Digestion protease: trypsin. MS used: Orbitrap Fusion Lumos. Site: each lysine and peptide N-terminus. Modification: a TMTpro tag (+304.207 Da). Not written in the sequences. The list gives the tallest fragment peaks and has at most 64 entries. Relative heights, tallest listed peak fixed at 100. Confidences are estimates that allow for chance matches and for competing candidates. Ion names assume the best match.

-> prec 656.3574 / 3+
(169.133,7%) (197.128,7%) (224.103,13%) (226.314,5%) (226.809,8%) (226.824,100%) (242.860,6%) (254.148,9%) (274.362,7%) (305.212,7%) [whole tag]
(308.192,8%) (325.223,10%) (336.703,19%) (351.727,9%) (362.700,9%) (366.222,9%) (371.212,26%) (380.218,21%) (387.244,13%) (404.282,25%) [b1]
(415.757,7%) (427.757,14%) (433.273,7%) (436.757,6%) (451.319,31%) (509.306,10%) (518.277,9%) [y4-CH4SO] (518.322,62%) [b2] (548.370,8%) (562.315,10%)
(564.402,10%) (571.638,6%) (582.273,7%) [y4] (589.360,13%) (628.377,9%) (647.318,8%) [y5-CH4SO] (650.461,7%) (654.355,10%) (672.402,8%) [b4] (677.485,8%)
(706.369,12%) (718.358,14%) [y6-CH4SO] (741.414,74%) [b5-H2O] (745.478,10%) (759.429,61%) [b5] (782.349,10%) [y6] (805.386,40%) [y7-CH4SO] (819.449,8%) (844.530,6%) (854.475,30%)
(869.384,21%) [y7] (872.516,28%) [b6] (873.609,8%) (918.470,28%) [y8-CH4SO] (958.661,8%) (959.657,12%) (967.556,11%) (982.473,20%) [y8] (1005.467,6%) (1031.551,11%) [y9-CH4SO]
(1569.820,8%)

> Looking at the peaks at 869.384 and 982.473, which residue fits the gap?
Peak-to-peak difference 113.089; matches leucine or isoleucine (L/I), residue mass 113.084.

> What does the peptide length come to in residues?
Length: 15 residues.

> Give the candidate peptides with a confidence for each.
VNPGSIILSAEM[+15.9949]M[+15.9949]LR
ID confidence: 99%

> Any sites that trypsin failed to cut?
Count: 0.